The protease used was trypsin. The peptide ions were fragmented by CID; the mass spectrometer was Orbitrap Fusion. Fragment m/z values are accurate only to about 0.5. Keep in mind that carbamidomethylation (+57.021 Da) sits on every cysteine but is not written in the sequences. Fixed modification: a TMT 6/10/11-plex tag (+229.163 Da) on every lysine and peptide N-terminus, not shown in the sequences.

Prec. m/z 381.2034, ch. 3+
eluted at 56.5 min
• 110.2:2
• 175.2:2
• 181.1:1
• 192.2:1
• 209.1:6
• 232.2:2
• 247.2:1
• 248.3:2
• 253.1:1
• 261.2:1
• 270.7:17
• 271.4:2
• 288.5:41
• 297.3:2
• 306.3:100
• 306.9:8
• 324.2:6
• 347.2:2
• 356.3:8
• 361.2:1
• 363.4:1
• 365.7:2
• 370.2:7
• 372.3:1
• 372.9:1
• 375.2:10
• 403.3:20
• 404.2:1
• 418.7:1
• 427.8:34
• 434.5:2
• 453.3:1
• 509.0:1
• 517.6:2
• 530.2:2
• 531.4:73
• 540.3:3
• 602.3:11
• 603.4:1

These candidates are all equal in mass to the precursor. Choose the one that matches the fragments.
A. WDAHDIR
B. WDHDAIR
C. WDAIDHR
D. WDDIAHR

It is A, WDAHDIR.

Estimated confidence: 0.99
Labelled peaks: 110.2: immonium H, 175.2: y1, 270.7: y4^2, 288.5: y2, 297.3: y5-H2O^2, 306.3: y5^2, 370.2: b4^2, 375.2: parent-H2O^3, 403.3: y3, 404.2: y3 M+1, 427.8: b5^2, 531.4: b2, 540.3: y4, 602.3: b3, 603.4: b3 M+1